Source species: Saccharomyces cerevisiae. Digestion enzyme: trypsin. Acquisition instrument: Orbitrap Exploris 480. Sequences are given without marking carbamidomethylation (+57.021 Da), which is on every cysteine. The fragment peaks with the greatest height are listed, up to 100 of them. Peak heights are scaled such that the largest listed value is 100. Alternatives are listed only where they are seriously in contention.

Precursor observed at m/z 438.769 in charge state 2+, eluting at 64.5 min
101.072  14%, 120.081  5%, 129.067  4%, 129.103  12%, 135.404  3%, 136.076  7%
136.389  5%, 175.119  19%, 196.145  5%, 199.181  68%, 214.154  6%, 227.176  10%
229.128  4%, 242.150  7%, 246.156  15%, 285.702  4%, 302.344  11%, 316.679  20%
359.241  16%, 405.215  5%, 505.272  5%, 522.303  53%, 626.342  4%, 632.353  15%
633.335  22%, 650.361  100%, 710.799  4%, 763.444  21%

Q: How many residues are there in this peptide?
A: Residues: 7.

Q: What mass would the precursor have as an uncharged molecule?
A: 875.523 Da, where the mass equals 2 times (m/z − 1.00728).

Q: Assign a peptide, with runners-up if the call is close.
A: LLQYLAR [near certain, 99%]

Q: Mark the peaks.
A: 650.361 -> y5; 199.181 -> a2; 522.303 -> y4; 633.335 -> y5-NH3; 763.444 -> y6; 175.119 -> y1; 359.241 -> y3; 246.156 -> y2; 101.072 -> Q immonium; 227.176 -> b2; 136.076 -> Y immonium; 242.150 -> internal-LQ; 214.154 -> internal-LQ-CO; 405.215 -> internal-LQY; 505.272 -> y4-NH3; 229.128 -> y2-NH3